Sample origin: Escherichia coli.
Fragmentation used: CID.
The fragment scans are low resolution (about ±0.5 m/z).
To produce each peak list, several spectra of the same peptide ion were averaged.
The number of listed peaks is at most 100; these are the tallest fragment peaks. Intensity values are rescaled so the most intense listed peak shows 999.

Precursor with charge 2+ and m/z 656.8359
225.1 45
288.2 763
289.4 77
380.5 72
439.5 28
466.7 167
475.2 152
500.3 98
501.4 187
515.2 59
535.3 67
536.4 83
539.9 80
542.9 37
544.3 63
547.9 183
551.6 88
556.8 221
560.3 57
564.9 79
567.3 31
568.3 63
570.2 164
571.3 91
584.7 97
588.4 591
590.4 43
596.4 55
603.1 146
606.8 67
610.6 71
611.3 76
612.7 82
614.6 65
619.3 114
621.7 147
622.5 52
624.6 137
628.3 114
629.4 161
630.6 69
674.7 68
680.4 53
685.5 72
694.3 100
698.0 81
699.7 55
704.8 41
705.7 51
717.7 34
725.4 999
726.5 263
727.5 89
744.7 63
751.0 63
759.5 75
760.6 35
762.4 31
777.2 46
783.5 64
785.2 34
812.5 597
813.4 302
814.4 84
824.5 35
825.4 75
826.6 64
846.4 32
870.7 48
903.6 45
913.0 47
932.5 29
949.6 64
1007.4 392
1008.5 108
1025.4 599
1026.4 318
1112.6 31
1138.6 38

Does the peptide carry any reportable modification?
The answer is no.

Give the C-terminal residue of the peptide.
Arginine (R).

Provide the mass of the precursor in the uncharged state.
1311.657 Da. Working: subtract the proton mass 1.00728 from the m/z, then multiply by 2.

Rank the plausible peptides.
- TVYHSPGAPDIR - confident, 99%

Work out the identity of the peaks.
725.4 → y7
288.2 → y2
1025.4 → b10
812.5 → y8
588.4 → b5
1007.4 → b10-H2O
1026.4 → b10 isotope
726.5 → y7 isotope
556.8 → y10++
501.4 → b4
547.9 → y10-H2O++
570.2 → b5-H2O
475.2 → y9++
628.3 → y6
1008.5 → b10-H2O isotope
500.3 → y4
611.3 → y6-NH3
685.5 → b6
949.6 → y9
560.3 → a5
1138.6 → b11
1112.6 → y10
932.5 → y9-NH3

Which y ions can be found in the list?
y2, y4, y6, y7, y8, y9 and y10.

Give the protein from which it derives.
Sensor histidine kinase CusS (cusS, P77485), residues 97 to 108.